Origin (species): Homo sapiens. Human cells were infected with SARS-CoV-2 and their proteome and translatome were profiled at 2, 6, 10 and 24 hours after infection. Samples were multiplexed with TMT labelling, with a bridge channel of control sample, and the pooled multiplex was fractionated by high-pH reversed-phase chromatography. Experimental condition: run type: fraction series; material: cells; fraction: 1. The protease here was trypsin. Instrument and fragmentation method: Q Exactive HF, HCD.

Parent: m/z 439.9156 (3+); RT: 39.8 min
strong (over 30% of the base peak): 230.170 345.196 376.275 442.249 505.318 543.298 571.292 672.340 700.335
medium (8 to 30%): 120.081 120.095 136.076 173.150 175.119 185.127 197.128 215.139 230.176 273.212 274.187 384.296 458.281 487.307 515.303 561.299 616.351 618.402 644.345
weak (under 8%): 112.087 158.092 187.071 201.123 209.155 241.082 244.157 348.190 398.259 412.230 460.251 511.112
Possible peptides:
* (+229.16)-DPEEIEK(+229.16), very likely, 85%
* (+229.16)-DPEELEK(+229.16), long shot, 15%
These differ only by I and L, which have the same mass.
Modifications: a TMT 6/10/11-plex tag on the N-terminus and a TMT 6/10/11-plex tag on K7
Monoisotopic mass: 1316.7229 Da
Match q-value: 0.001
Peaks accounted for for the first candidate:
505.32 → y2
345.20 → b1
376.28 → y1
230.17 → whole tag
571.29 → b3
700.34 → b4
672.34 → a4
543.30 → a3
442.25 → b2
487.31 → y2-H2O
618.40 → y3
244.16 → y2-H2O++